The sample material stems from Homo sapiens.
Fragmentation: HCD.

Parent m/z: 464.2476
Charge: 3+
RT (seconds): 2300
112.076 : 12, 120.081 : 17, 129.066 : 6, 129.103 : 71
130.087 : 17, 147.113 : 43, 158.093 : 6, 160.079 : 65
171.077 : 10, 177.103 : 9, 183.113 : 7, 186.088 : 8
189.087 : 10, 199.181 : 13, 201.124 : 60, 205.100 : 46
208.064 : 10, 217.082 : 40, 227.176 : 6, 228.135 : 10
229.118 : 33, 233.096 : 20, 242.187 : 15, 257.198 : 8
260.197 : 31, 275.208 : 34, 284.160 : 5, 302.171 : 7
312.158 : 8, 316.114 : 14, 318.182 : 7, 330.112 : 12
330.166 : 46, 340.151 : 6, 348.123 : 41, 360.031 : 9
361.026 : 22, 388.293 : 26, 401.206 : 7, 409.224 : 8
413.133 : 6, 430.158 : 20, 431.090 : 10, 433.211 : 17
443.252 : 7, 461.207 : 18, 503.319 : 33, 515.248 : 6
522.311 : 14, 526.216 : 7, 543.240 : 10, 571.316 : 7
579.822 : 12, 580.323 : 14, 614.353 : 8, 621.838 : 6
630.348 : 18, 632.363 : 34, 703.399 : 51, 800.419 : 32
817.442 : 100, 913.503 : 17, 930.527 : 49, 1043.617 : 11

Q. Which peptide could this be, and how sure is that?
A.
- MTDLLNAEDIKK, 99%

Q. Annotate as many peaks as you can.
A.
- y(7), 817.44
- y(1)-H2O, 129.10
- int. DL-CO, 201.12
- y(6), 703.40
- y(8), 930.53
- a(2), 205.10
- int. TDL, 330.17
- y(1), 147.11
- b(3), 348.12
- int. TD, 217.08
- y(5), 632.36
- y(2), 275.21
- y(4), 503.32
- int. DL, 229.12
- y(7)-NH3, 800.42
- y(3), 388.29
- int. NAED, 430.16
- b(2), 233.10
- y(11) 2+, 630.35
- b(4), 461.21
- y(1)-NH3, 130.09
- y(8)-NH3, 913.50
- a(4), 433.21
- int. IK, 242.19
- y(9) 2+, 522.31
- y(10) 2+ iso1, 580.32
- int. AED, 316.11
- int. LL-CO, 199.18
- y(10) 2+, 579.82
- b(3)-H2O, 330.11
- y(9), 1043.62
- int. LN, 228.14
- int. TD-CO, 189.09
- int. TDL-H2O, 312.16
- y(7) 2+, 409.22
- y(5)-H2O, 614.35
- y(2)-H2O, 257.20
- int. NA, 186.09
- int. TDLL, 443.25
- y(11)-NH3 2+, 621.84
- int. LL, 227.18
- int. NA-CO, 158.09

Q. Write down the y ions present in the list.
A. y1, y2, y3, y4, y5, y6, y7, y8, y9, y10 and y11.

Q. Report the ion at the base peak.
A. mz=817.442; ion=y(7); description=the last 7 residues (NAEDIKK), charge 1+